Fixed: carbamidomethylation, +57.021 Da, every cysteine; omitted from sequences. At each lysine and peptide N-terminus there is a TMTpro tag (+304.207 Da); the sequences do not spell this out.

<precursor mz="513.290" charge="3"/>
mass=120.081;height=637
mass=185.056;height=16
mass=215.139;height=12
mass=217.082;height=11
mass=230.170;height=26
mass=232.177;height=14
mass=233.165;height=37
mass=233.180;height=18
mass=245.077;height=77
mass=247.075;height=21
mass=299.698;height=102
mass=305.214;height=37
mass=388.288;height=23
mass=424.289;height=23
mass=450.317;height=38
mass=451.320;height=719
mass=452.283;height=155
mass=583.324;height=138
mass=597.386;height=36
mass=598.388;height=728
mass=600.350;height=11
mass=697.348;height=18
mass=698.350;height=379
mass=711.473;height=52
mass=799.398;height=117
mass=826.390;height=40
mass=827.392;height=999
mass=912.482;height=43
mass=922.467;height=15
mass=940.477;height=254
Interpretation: FMDELFK
Probability: 99%
Modifications: only the fixed ones
Molecular formula: C60[13C]14H114N10[15N]4O18S
Monoisotopic mass: 1536.8507 Da
Intensity explained: 94%
Bond coverage: 6 of 6
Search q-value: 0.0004
From protein: Protein OSCP1 (Oscp1, Q8BHW2)
Species: Mus musculus
Annotation:
120.08 → F immonium
217.08 → internal DE-28
245.08 → internal DE
247.08 → internal MD
299.70 → y2(2+)
305.21 → whole tag
424.29 → a1
451.32 → y1
452.28 → b1
583.32 → b2
598.39 → y2
698.35 → b3
711.47 → y3
799.40 → a4
827.39 → b4
912.48 → a5
922.47 → b5-18
940.48 → b5

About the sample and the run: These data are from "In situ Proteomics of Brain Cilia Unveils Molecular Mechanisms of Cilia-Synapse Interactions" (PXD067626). This one is from Mus musculus. Sample details: extract: streptavidin-enriched biotinylated proteins; fraction: fraction 8. The protease used was trypsin. Precursor fragmentation: HCD.